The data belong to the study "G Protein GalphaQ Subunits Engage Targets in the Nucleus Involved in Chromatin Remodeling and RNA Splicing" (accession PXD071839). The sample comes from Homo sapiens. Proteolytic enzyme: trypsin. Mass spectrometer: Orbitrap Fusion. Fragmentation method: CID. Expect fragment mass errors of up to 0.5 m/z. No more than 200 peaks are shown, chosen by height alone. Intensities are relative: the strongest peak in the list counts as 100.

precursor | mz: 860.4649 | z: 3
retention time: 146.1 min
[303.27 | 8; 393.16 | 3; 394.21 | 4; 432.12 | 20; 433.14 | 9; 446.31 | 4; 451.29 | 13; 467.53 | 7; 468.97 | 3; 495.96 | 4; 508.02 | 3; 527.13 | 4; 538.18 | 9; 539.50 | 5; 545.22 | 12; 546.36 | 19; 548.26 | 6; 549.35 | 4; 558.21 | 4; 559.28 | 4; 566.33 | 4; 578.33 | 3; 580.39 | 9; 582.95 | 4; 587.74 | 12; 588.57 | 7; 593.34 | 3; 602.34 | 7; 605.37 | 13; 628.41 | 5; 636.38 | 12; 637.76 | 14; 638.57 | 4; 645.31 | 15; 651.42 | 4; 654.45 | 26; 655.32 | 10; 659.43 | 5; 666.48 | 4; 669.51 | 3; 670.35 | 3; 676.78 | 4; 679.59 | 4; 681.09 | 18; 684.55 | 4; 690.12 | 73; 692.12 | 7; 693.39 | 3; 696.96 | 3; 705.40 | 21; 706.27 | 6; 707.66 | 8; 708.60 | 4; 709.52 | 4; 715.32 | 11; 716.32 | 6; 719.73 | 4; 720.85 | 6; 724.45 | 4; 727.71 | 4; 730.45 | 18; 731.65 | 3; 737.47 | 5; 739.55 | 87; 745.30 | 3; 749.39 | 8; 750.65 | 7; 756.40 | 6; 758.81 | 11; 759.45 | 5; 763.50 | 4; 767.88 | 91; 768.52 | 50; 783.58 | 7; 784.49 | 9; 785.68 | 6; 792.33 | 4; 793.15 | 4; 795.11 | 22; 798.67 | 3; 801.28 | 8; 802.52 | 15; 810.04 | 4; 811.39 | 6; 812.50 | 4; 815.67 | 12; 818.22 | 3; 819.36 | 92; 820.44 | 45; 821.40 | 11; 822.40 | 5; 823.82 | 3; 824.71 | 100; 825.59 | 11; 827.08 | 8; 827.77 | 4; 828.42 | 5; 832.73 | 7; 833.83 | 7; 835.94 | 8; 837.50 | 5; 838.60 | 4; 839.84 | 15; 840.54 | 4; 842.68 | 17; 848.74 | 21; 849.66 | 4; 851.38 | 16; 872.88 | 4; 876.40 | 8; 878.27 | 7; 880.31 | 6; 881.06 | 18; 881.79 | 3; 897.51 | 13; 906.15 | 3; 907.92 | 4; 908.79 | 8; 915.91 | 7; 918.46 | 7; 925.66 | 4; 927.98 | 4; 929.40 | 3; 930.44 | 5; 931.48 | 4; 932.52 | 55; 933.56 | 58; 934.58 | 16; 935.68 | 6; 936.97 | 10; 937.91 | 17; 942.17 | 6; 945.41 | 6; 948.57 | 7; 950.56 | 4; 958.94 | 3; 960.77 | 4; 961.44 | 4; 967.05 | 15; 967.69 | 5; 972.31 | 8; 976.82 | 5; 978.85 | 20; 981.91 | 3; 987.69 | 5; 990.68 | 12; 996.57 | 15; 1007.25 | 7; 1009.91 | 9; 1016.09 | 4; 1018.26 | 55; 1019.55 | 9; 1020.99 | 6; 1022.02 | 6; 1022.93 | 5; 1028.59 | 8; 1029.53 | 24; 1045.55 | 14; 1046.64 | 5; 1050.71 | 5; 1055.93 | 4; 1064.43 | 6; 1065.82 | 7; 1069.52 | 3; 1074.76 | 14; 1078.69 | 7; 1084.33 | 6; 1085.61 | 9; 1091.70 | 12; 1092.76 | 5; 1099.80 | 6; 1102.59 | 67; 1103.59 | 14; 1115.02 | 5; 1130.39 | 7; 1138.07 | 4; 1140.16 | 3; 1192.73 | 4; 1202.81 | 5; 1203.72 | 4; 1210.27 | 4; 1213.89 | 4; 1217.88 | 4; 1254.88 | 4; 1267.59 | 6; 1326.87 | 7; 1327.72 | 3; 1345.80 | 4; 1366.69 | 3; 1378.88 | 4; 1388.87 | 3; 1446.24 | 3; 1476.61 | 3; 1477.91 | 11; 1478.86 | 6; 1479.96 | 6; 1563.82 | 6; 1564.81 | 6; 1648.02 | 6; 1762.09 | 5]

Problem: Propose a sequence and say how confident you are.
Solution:
#1 [TMTpro]-TELTALGTTDAVGLLNC[Carbamidomethyl]LEQR 0.99

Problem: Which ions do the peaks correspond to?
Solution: y(2) 303.27; y(3) 432.12; y(4) 545.22; b(8) 2+ 546.36; b(10)-H2O 2+ 645.31; b(10) 2+ 654.45; b(11)-H2O 2+ 681.09; b(11) 2+ 690.12; y(5) 705.40; y(5) iso1 706.27; b(12)-H2O 2+ 730.45; b(12) 2+ 739.55; b(4) 749.39; b(13) 2+ 767.88; b(14)-H2O 2+ or y(15)-NH3 2+ 815.67; y(6) 819.36; b(14) 2+ 824.71; y(7) 932.52; b(6) 933.56; b(6) iso1 934.58; b(16) 2+ 937.91; b(7) 990.68; b(17) 2+ 1018.26; y(8)-NH3 1028.59; y(8) 1045.55; y(8) iso1 1046.64; b(18) 2+ 1074.76; y(9)-NH3 1085.61; b(8) 1091.70; b(8) iso1 1092.76; y(9) 1102.59; y(9) iso1 1103.59; b(9) 1192.73; b(12) 1477.91; b(12) iso1 1478.86

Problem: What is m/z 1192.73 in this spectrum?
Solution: The m/z 1192.73 peak is b(9), meaning the first 9 residues (TELTALGTT), charge 1+.

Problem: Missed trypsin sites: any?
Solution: Missed sites: 0.

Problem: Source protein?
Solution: A-kinase anchor protein 9 (AKAP9, Q99996), residues 3047 to 3067.

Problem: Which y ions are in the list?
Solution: y2, y3, y4, y5, y6, y7, y8 and y9.